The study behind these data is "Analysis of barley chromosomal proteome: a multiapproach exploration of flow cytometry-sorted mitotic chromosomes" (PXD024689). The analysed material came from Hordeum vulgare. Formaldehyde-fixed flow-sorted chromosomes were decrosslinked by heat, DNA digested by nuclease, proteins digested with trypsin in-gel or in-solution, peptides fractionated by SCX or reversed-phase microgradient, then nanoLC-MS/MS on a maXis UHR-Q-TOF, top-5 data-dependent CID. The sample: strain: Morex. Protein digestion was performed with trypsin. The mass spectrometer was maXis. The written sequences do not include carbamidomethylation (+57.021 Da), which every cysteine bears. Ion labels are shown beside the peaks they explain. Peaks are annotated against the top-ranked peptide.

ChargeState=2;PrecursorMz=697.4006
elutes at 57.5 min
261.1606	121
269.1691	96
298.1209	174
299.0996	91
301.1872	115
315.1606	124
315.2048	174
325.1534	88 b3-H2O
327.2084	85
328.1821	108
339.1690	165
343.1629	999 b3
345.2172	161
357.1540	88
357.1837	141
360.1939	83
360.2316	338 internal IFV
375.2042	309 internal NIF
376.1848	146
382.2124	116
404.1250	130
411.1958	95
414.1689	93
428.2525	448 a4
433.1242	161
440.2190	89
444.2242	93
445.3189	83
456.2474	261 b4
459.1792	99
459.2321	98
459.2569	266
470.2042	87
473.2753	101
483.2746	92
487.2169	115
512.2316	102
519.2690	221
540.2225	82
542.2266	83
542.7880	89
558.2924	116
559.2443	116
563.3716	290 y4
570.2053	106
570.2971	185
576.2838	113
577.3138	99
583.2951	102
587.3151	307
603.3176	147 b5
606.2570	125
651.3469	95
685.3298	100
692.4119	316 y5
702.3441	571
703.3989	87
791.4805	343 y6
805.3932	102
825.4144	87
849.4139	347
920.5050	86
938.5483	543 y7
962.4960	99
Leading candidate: VENIFVEFLKR
Probability: 99%
Mods: none; Molecular formula: C66H104N16O17; Monoisotopic mass: 1392.7765 Da; Intensity explained: 37%; Bonds covered: 5 of 10; From protein: DNA replication licensing factor MCM6 (LOC123427729, M0UEL1); Observed mass: 1392.787 Da